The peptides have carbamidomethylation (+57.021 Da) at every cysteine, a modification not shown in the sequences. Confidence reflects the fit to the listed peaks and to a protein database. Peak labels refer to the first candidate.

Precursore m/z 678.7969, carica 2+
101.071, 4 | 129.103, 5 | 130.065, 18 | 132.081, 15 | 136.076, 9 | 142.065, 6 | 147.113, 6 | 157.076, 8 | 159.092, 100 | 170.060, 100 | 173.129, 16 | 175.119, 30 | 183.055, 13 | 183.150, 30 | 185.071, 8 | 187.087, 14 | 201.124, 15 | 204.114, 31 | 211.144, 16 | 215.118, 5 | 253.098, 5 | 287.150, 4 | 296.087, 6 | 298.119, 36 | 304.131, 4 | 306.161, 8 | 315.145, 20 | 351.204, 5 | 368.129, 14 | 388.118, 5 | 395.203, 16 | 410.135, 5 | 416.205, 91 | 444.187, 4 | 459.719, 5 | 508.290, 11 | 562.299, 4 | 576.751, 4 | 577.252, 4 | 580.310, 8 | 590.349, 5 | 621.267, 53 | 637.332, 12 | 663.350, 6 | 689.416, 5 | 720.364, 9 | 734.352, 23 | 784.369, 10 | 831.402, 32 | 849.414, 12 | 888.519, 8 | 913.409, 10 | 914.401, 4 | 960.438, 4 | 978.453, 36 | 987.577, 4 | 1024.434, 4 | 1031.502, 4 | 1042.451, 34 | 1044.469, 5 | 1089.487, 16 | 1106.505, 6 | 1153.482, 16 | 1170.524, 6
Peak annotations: no assignments
Proposed sequence: no peptide assigned

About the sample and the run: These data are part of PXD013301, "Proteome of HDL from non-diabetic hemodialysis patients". The sample comes from Homo sapiens. Sample conditions: material: HDL from plasma; clinical group: hemodialysis, non-diabetic. The proteins had been digested by trypsin. Note that the instrument was Q Exactive.